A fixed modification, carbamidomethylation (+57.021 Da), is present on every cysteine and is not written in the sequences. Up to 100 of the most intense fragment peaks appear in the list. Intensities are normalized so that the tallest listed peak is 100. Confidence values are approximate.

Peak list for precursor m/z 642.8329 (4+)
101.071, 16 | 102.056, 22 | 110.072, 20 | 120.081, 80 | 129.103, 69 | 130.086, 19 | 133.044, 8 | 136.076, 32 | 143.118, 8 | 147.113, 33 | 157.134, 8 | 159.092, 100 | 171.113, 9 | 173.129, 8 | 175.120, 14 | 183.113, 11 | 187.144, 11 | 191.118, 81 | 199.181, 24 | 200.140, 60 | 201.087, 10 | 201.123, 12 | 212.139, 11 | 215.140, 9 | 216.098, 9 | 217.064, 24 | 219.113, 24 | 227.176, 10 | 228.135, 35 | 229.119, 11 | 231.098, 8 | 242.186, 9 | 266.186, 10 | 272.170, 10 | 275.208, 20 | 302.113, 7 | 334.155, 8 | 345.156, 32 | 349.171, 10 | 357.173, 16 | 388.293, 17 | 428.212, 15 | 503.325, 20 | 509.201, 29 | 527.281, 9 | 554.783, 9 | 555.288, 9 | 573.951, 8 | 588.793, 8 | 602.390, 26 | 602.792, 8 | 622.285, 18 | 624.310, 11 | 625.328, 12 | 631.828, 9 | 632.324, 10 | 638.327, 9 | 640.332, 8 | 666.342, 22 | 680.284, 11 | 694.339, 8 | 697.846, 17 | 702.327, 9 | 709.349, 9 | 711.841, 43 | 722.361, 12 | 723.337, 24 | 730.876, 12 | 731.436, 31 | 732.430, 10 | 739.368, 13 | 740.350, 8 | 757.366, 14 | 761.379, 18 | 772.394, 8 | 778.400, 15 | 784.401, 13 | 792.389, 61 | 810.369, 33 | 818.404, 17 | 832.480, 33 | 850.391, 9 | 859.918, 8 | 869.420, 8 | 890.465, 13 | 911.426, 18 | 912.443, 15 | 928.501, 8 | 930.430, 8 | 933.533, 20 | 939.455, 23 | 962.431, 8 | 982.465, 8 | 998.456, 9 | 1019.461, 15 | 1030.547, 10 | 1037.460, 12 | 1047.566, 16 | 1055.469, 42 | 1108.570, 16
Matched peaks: 102.056 [imm. E]; 110.072 [imm. H]; 120.081 [imm. F]; 129.103 [y1-H2O]; 130.086 [y1-NH3]; 133.044 [imm. C(cam)]; 147.113 [y1]; 159.092 [imm. W]; 191.118 [a2]; 219.113 [b2]; 275.208 [y2]; 388.293 [y3]; 503.325 [y4]; 554.783 [b9^2]; 555.288 [b9^2 iso1]; 602.390 [y5]; 631.828 [b11^2]; 632.324 [b11^2 iso1]; 638.327 [parent-H2O^4]; 711.841 [b12^2]; 722.361 [y13-NH3^2]; 730.876 [y13^2]; 731.436 [y6]; 761.379 [b13^2]; 818.404 [b14^2]; 832.480 [y7]; 859.918 [b15-H2O^2]; 912.443 [b7]; 933.533 [y8]; 1030.547 [y9-NH3]; 1047.566 [y9]; 1108.570 [b9]
Likeliest peptide: AFWDVHRPVPGCVNTTEVDIKK
Match confidence: almost certain
Modifications: only the fixed ones
Monoisotopic mass: 2567.2955 Da
Mass error: +2.7 ppm
Matched intensity: 45%
Bonds covered: 14 of 21
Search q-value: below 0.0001
Source protein: Regulator of G-protein signaling 7 (RGS7, P49802)
Taxon: Homo sapiens
Observed mass: 2567.302 Da
Likely also present: NLEAVETLGSTSTICSDK, charge 3, m/z 642.31; its peaks: 228.135 [b2]; 349.171 [y3]; 428.212 [b4]; 509.201 [y4]; 527.281 [b5]; 622.285 [y5]; 723.337 [y6]; 810.369 [y7]; 1055.469 [y10]

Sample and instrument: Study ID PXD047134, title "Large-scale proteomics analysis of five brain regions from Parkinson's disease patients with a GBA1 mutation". Species of origin: Homo sapiens. Sample details: material: brain tissue; clinical group: idiopathic Parkinson's disease. Proteolysis: trypsin. Measured on Q Exactive HF (HCD).